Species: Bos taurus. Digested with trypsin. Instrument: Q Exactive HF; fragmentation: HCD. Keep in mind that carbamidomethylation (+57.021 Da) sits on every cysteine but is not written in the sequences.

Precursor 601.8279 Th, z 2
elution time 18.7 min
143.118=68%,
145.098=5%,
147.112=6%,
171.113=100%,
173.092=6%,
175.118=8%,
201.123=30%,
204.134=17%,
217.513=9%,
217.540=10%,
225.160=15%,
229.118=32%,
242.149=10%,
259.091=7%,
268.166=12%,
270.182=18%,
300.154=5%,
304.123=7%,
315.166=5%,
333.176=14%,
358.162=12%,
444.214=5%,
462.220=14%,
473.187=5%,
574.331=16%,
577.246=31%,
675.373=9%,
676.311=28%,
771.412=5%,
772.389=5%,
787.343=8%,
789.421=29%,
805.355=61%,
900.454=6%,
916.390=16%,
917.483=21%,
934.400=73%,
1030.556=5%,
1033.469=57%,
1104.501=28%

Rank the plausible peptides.
1) ATLQNTGTQLR: secure, 99%

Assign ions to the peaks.
175.118 is y1; 574.331 is y5; 675.373 is y6; 789.421 is y7; 917.483 is y8; 1030.556 is y9; 173.092 is b2; 771.412 is y7-H2O; 772.389 is y7-NH3; 900.454 is y8-NH3; 268.166 is b3-H2O; 145.098 is a2
Looks chimeric with: VAVEEVDEEGK (2+), giving 147.112 is y1; 171.113 is b2; 204.134 is y2; 270.182 is b3; 333.176 is y3; 462.220 is y4; 577.246 is y5; 676.311 is y6; 805.355 is y7; 934.400 is y8; 1033.469 is y9; 1104.501 is y10